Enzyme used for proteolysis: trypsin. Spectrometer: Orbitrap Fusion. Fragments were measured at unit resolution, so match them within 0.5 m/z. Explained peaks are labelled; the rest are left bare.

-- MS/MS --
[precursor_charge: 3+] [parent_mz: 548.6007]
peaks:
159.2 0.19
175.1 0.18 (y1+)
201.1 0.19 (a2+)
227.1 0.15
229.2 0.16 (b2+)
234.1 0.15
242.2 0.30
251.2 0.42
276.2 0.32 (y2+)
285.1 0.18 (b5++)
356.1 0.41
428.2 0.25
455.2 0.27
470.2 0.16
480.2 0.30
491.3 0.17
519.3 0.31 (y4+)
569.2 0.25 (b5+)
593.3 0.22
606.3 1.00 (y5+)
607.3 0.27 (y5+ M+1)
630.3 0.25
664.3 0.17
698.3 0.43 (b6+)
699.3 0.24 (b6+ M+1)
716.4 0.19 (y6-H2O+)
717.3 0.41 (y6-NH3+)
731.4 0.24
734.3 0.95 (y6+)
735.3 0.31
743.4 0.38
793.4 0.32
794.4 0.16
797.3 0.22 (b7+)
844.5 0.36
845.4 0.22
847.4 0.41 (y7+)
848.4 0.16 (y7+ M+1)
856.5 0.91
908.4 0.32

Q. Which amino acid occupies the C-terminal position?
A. R, arginine.

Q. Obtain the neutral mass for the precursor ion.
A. 1642.780 Da. Working: subtract the proton mass 1.00728 from the m/z, then multiply by 3.

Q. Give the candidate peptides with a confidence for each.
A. VENPEEVLQSNETR
Estimated probability: 99%
Not ruled out: n/a

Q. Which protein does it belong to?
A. SSU ribosomal protein S1P (Tery_4663, Q10VU3), residues 69 to 82.